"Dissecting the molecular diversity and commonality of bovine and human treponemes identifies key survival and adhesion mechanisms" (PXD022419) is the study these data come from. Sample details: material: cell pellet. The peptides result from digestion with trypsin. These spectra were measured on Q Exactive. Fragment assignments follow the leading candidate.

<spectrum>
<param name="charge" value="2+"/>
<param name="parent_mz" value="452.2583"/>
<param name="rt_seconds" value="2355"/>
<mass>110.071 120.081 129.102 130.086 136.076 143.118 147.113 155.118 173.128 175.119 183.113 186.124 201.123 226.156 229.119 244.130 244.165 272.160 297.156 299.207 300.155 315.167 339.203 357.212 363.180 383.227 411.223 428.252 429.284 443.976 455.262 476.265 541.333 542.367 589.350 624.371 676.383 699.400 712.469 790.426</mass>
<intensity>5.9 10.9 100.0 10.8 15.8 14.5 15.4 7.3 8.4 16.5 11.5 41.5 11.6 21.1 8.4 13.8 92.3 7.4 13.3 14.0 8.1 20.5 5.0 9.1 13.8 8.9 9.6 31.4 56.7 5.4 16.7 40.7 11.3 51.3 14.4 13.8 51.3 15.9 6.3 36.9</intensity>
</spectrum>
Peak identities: 175.119: y1; 363.180: y3; 476.265: y4; 589.350: y5; 676.383: y6; 790.426: y7; 315.167: b3; 428.252: b4; 541.333: b5; 297.156: b3-H2O; 411.223: b4-NH3
Putative peptide: INSIIMGR
ID confidence: firm, 99%
Lower-ranked matches: nothing close
Modifications: none | Matched intensity: 30% | Backbone bonds with an ion: 6 of 7 | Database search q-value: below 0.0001 | Observed mass: 902.502 Da | Residues the ladder does not order: M6-G7
Probable co-eluting peptide: KDLAITGIIGKPK [z=3] - 147.113: y1; 244.130: b2; 244.165: y2; 357.212: b3; 429.284: y4; 542.367: y5; 699.400: b7; 712.469: y7